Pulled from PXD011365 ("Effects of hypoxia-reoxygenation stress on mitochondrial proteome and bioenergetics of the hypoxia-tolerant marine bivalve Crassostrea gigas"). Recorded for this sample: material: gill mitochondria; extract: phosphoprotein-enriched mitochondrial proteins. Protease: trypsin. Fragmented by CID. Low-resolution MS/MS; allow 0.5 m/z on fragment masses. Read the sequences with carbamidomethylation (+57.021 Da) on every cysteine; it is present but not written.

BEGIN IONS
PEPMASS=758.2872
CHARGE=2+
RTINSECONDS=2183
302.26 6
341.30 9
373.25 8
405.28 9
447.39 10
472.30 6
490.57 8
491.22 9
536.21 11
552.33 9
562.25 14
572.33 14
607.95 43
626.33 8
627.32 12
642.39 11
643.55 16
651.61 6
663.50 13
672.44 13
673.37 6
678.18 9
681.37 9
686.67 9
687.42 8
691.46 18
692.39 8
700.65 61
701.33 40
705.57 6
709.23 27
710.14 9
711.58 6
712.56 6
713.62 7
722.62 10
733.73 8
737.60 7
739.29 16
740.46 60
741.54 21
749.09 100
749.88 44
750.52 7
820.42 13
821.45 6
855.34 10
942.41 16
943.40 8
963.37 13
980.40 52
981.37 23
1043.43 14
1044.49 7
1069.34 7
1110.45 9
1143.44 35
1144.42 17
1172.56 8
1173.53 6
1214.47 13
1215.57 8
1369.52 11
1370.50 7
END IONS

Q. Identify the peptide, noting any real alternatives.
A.
#1 DGEAYCEEDYHK (almost certain)

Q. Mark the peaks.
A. 302.26 = b3+, 373.25 = b4+, 447.39 = y3+, 536.21 = b5+, 562.25 = y4+, 572.33 = y8++, 607.95 = y9++, 672.44 = y10++, 678.18 = b6-H2O+, 691.46 = y5+, 692.39 = y5+ iso1, 700.65 = y11++, 749.09 = prec-H2O++, 820.42 = y6+, 821.45 = y6+ iso1, 963.37 = y7-NH3+, 980.40 = y7+, 981.37 = y7+ iso1, 1069.34 = b9+, 1143.44 = y8+, 1144.42 = y8+ iso1, 1214.47 = y9+, 1215.57 = y9+ iso1, 1369.52 = b11+, 1370.50 = b11+ iso1